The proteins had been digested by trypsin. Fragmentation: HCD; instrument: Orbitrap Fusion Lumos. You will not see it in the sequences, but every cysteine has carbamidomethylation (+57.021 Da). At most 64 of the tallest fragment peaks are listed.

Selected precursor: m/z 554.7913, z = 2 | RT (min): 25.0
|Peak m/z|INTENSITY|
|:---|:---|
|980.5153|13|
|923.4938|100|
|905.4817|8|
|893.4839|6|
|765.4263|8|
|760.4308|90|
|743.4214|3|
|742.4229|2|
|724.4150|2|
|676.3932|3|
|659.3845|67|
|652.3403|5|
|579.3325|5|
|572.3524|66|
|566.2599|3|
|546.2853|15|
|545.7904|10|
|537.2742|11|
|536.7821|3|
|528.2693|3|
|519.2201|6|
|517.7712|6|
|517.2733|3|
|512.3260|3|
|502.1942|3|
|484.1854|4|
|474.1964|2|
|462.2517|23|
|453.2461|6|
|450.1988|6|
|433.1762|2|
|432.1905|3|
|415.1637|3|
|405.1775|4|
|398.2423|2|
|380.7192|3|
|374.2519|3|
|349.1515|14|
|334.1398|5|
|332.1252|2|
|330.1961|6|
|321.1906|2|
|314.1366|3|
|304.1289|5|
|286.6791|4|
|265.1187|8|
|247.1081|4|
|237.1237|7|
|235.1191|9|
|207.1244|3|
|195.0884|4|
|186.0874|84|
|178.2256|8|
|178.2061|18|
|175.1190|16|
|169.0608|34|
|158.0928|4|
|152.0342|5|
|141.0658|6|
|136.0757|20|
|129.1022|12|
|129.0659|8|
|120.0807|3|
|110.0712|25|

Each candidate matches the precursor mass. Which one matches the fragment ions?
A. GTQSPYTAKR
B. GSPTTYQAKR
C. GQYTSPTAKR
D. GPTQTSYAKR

The answer is C.

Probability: 0.99
Identified fragments: 136.0757 imm. Y, 158.0928 a2, 169.0608 b2-NH3, 175.1190 y1, 186.0874 b2, 237.1237 int. YT-CO, 247.1081 int. YT-H2O, 265.1187 int. YT, 286.6791 y5^2+, 321.1906 y6-H2O^2+, 330.1961 y6^2+, 332.1252 b3-NH3, 349.1515 b3, 374.2519 y3, 380.7192 y7^2+, 398.2423 int. PTAK, 432.1905 b4-H2O, 433.1762 b4-NH3, 450.1988 b4, 453.2461 y8-H2O^2+, 462.2517 y8^2+, 517.2733 y9-H2O^2+, 517.7712 y9-NH3^2+, 519.2201 b5-H2O, 545.7904 p-H2O^2+, 572.3524 y5, 659.3845 y6, 742.4229 y7-H2O, 760.4308 y7, 905.4817 y8-H2O, 923.4938 y8